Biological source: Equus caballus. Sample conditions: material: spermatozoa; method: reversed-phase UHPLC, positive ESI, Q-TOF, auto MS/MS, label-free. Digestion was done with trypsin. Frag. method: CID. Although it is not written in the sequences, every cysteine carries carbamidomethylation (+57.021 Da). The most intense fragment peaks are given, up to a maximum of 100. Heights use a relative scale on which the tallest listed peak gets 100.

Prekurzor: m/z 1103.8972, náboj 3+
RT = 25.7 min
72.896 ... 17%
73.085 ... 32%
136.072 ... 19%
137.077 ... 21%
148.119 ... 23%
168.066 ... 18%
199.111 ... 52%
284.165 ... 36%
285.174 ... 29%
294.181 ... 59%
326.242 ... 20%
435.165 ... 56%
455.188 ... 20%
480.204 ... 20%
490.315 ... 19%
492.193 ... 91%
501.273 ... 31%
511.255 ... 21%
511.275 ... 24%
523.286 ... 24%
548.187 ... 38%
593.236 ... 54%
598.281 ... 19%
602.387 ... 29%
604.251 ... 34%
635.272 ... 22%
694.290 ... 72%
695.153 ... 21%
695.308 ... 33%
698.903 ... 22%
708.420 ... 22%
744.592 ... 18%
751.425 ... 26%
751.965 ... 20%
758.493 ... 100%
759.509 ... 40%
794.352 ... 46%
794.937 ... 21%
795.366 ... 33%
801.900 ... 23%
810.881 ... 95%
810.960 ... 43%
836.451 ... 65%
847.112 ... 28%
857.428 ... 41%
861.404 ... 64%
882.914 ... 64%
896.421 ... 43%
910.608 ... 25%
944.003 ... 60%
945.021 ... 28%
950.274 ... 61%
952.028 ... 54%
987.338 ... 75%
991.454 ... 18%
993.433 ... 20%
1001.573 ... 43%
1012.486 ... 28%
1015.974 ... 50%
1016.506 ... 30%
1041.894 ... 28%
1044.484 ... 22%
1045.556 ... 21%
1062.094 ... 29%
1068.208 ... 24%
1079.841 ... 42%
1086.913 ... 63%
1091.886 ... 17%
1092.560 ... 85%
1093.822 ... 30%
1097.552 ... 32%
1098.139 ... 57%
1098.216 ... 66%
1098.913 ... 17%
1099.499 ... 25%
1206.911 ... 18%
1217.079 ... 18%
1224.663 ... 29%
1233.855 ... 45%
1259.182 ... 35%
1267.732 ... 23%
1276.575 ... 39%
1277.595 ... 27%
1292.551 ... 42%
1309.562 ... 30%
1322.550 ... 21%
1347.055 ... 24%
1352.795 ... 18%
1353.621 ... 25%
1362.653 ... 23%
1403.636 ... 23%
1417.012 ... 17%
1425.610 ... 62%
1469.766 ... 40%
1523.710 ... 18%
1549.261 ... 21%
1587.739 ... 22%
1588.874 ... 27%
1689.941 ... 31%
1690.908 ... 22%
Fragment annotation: 492.19 y4; 593.24 y5; 694.29 y6; 1309.56 y12; 1523.71 y14; 810.88 y15++; 861.40 y16++; 1276.58 y24++; 1549.26 y28++; 602.39 b5; 758.49 b6; 1267.73 b11; 751.43 b13++; 1588.87 b14; 794.94 b14++; 1689.94 b15; 1259.18 b23++; 1292.55 y12-NH3; 896.42 y17-NH3++; 698.90 b12-H2O++; 836.45 b15-H2O++; 1098.22 p-NH3+++; 294.18 int PPV
Hits: {"LVYLLRPPVESFSSTPTLQTTDAVTTDDDK": "90%"}
Modified residues: none
Molecular formula: C146H233N35O52
Precursor error: +1.0 ppm
Explained intensity: 31%
Bonds covered: 13 of 29
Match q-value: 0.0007
Organism: Equus caballus
Residues whose order the peaks leave open: L1-V2, Y3-L5, P7-S11, F12-S13, T17-L18, Q19-A23, D27-K30